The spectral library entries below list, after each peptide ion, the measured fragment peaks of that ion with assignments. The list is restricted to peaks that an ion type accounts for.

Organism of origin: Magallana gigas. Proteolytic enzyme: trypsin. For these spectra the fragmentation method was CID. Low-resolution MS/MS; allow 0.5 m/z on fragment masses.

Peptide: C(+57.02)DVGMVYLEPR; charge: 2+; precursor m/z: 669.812
272.25  60 = y2
375.22  34 = b3
401.30  43 = y3
514.32  32 = y4
563.08  63 = b5
644.30  23 = b6-H2O
677.40  95 = y5
678.47  27 = y5 isotope
776.51  92 = y6
777.50  28 = y6 isotope
825.39  20 = b7
907.41  30 = y7
938.44  41 = b8
964.49  100 = y8
965.47  26 = y8 isotope
1063.56  28 = y9
1067.46  54 = b9
Reliability: very strong